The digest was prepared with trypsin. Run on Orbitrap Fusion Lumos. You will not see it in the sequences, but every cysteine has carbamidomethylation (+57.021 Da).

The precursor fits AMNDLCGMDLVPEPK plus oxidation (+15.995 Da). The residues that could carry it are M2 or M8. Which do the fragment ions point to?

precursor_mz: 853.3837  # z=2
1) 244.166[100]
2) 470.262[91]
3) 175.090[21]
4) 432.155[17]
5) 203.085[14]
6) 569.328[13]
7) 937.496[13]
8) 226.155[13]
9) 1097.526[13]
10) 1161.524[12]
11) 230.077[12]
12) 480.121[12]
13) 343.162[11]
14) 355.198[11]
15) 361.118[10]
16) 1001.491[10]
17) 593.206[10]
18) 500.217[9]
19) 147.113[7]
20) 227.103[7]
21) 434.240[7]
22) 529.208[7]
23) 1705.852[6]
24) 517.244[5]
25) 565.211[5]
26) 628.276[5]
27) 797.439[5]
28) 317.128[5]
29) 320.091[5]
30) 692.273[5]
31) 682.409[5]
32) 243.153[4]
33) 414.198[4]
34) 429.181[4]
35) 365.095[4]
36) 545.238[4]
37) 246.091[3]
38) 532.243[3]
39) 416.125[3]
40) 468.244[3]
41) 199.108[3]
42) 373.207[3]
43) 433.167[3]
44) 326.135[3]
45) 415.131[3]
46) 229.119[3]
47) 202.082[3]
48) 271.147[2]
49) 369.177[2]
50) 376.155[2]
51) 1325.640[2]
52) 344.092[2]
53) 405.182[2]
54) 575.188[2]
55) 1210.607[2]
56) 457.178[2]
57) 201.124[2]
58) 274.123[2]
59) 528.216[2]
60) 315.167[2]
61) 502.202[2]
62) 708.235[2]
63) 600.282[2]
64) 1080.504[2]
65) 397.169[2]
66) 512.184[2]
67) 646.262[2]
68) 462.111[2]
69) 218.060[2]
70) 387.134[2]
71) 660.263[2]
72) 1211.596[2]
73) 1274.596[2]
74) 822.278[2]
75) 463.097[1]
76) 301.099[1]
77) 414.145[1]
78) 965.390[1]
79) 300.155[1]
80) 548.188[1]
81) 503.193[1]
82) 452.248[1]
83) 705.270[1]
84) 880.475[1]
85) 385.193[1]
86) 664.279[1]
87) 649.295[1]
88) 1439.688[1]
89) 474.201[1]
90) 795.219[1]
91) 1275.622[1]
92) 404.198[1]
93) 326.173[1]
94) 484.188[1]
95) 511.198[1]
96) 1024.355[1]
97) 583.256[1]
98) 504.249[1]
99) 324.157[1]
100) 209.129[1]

The site is M8: AMNDLCGM(+15.99)DLVPEPK. Supporting ion data: b2 at 203.085, b4 at 432.155 and y10 at 1161.524. Fit: M8, not M2.

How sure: 0.99
Assignments: 147.113 = y1 | 244.166 = y2 | 373.207 = y3 | 470.262 = y4 | 569.328 = y5 | 682.409 = y6 | 797.439 = y7 | 1001.491 = y9 | 1161.524 = y10 | 203.085 = b2 | 317.128 = b3 | 432.155 = b4 | 545.238 = b5 | 705.270 = b6 | 1024.355 = b9 | 226.155 = y2-18 | 355.198 = y3-18 | 452.248 = y4-18 | 880.475 = y8-64 | 937.496 = y9-64 | 1097.526 = y10-64 | 1210.607 = y11-64 | 1325.640 = y12-64 | 1439.688 = y13-64 | 414.145 = b4-18 | 415.131 = b4-17 | 528.216 = b5-17 | 175.090 = a2 | 517.244 = a5 | 199.108 = internal-PE-28 | 201.124 = internal-DL-28 | 202.082 = internal-ND-28 | 218.060 = internal-CG | 227.103 = internal-PE | 229.119 = internal-DL | 230.077 = internal-ND | 246.091 = internal-MN | 274.123 = internal-LC | 320.091 = internal-GM(+15.99)D | 324.157 = internal-PEP | 326.173 = internal-VPE | 343.162 = internal-NDL | 361.118 = internal-MND | 365.095 = internal-CGM(+15.99) | 376.155 = internal-M(+15.99)DL | 474.201 = internal-MNDL | 480.121 = internal-CGM(+15.99)D | 503.193 = internal-NDLC